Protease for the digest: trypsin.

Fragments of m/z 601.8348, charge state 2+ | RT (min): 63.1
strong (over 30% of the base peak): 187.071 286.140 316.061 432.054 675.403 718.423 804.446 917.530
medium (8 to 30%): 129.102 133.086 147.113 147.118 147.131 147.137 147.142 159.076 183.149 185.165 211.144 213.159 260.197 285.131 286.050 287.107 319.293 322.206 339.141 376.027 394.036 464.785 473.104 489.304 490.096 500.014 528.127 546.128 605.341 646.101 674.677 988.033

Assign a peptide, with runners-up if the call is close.
- DAVIESVTGALK (prob. 99%)

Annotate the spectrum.
129.102: y1-H2O+ | 147.113: y1+ | 159.076: a2+ | 185.165: internal VI-CO | 187.071: b2+ | 213.159: internal VI | 260.197: y2+ | 286.140: b3+ | 489.304: y5+ | 675.403: y7+ | 804.446: y8+ | 917.530: y9+

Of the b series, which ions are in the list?
b2 and b3.

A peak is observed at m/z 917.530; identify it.
mz=917.530; ion=y9+; description=the last 9 residues (IESVTGALK), charge 1+

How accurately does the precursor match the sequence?
m/z (calc) = 601.8350; error = -0.3 ppm.